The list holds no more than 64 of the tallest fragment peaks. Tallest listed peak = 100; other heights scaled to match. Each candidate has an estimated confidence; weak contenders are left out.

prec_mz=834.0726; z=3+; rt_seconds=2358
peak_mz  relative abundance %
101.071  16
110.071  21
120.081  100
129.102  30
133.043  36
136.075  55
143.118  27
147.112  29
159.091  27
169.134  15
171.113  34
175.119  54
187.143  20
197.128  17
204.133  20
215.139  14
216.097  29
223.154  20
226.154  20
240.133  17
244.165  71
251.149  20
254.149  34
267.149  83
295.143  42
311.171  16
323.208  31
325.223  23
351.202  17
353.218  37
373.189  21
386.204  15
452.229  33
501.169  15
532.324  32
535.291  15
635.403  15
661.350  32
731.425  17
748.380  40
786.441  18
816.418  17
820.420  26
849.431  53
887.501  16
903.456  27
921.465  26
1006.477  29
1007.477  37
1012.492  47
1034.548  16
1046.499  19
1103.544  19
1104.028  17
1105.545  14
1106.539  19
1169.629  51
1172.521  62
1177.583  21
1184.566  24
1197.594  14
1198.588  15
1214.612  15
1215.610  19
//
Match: FFPPKPDDVATIC[+57.0215]YTSGTTGTPK [very likely]
Mods: carbamidomethylation on C13
Formula: C113H170N26O36S
Backbone bonds with an ion: 10 of 22
Precursor neutral mass: 2499.196 Da
Order not fixed by the main ion series: K5-T11, G17-T21
Peaks accounted for: 120.081 [imm(F)], 267.149 [a2+], 244.165 [y2+], 1172.521 [y11+], 136.075 [imm(Y)], 849.431 [y9+], 1012.492 [y10+], 295.143 [b2+], 748.380 [y8+], 133.043 [imm(C(cam))], 661.350 [y7+], 323.208 [int PPK], 129.102 [y1-H2O+], 147.112 [y1+], 1006.477 [y19++], 226.154 [y2-H2O+], 1103.544 [y21++], 1215.610 [b11+], 1046.499 [y20-NH3++], 1198.588 [b11-H2O+ isotope], 1197.594 [b11-H2O+]

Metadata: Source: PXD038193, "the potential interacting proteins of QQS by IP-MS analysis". Sample organism: Arabidopsis thaliana. Sample details: material: anthers; time: flower stage 12-15; genotype: wild type; extract: anti-FLAG immunoprecipitation. Proteolysis was carried out with trypsin. Fragmentation was carried out by HCD, with LTQ as the instrument.